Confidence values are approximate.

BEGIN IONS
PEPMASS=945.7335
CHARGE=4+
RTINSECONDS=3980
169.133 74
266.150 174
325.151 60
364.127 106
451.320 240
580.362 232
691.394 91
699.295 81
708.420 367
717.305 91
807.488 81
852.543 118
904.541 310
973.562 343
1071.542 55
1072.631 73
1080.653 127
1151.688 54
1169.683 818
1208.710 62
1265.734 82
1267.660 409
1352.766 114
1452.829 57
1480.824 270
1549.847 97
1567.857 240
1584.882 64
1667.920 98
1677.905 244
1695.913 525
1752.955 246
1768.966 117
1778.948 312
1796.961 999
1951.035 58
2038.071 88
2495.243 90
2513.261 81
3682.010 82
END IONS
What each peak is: b12+ = 1796.961, y8-H3PO4+ = 1169.683, b11+ = 1695.913, y8+ = 1267.660, y3+ = 708.420, y6-H3PO4+ = 973.562, b12-H2O+ = 1778.948, y5+ = 904.541, b9+ = 1480.824, b11-H2O+ = 1677.905, b10+ = 1567.857, y1+ = 451.320, y2+ = 580.362, b4+ = 1080.653, b2+ = 852.543, a12+ = 1768.966, b8+ = 1352.766, int. PVS(ph) = 364.127, a11+ = 1667.920, b10-H2O+ = 1549.847, y3-NH3+ = 691.394, b20-H2O+ = 2495.243, b15+ = 2038.071, b7+ = 1265.734, y4+ = 807.488, b20+ = 2513.261, y7-H3PO4+ = 1072.631, b6+ = 1208.710, b14+ = 1951.035, a9+ = 1452.829, y6+ = 1071.542, b5+ = 1151.688
Proposed peptides:
1. (tmtpro)-K(tmtpro)DVEAGGSQSQTPGSTASSEPVS(ph)PVQEK(tmtpro), probability 99%
Mods: a TMTpro tag on the N-terminus, a TMTpro tag on K1, phosphorylation on S23 and a TMTpro tag on K28
Chemical formula: C138[13C]21H263N36[15N]6O60P
Calculated monoisotopic mass: 3778.9084 Da
Precursor error: -0.9 ppm
Intensity explained: 89%
Cleavages seen: 19 of 27
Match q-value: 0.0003
Measured neutral mass: 3778.905 Da
Residues whose order the peaks leave open: K1-D2, V3-E4, P13-G14, T16-E20, P21-V22

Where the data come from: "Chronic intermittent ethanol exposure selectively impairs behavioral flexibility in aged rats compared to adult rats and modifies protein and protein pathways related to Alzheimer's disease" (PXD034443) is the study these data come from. The specimen is from Rattus norvegicus. Experimental condition: material: hippocampus; time: aged (70 weeks old at start); extract: phosphopeptide enrichment; tmt mix: ethanol gavage and water gavage rats; fraction: 5. Digestion was done with trypsin. Source instrument: Q Exactive HF.